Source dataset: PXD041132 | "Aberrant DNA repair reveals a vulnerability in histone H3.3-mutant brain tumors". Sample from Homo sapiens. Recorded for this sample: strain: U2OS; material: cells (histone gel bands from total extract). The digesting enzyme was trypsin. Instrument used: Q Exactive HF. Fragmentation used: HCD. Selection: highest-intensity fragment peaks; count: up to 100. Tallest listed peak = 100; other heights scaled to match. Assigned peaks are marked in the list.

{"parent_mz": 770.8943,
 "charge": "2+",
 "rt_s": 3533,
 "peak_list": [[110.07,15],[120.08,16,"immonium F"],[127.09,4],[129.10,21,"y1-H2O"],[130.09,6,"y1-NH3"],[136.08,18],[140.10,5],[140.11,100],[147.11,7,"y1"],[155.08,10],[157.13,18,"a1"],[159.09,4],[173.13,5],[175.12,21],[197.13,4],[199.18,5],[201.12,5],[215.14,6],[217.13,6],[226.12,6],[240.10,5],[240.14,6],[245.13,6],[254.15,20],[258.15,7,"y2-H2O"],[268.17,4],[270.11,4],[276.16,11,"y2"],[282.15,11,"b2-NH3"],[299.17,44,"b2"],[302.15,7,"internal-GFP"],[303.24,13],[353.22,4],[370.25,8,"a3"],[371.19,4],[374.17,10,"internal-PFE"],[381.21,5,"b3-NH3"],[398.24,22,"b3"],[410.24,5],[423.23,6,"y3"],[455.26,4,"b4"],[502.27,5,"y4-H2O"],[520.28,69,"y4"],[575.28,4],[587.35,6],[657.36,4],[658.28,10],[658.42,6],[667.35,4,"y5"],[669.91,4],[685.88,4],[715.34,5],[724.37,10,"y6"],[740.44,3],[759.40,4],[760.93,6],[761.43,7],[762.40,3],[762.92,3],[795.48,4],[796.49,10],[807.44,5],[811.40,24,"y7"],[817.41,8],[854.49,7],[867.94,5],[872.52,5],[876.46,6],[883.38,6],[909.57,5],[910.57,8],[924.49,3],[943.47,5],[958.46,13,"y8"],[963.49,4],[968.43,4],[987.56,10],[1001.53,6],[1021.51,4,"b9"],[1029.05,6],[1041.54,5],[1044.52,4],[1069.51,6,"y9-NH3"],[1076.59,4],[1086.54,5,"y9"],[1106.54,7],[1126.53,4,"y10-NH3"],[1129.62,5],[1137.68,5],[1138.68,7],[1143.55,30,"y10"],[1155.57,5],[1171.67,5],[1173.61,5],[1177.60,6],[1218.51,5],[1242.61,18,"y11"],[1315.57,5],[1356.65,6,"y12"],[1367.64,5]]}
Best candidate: K(+56.03)NVGQFSGFPFEK (confidence 0.90)
Modifications: propionylation on K1 | Chemical formula: C73H105N17O20 | Precursor error: +1.2 ppm | Intensity explained: 43% | Backbone bonds with an ion: 12 of 12 | From protein: Protein DEK (DEK, P35659) | Position in protein: 125-137 | Observed mass: 1539.774 Da | Order taken from the database: none